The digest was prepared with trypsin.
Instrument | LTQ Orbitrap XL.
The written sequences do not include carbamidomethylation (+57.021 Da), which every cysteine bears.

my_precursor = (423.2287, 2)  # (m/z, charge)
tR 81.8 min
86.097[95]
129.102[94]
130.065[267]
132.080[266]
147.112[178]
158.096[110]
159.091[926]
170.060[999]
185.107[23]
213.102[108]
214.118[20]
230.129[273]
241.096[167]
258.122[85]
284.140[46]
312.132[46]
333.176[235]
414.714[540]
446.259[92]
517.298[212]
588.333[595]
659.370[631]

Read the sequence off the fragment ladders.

The precursor is at m/z 423.2287, its charge is 2+, and its neutral mass is 844.443 Da.

y series read C-terminus first; origin at water plus a proton (19.018):
y1 147.112: +128.094 = K
y? 333.176: +186.064 = tentatively W, or A + D, or E + G, order unknown
y? 446.259: +113.083 = L/I
y? 517.298: +71.039 = A
y? 588.333: +71.035 = A
y? 659.370: +71.037 = A
Delta mass, final y ion to intact peptide (MH+): 186.08 = W

Sequence with mass gaps: WAAAL[186.064 Da]K. L = Leu or Ile.

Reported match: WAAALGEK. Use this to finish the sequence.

GE accounts for the 186.064 gap (calc. 186.064).
Total: 844.444 Da calculated, 844.443 Da from the precursor.

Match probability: 99%
Assignments: 86.097 Imm-L/I, 129.102 y1-H2O, 147.112 y1, 159.091 Imm-W, 214.118 int. AAA, 230.129 a2, 258.122 b2, 333.176 y3, 414.714 precursor-NH3^2, 446.259 y4, 517.298 y5, 588.333 y6, 659.370 y7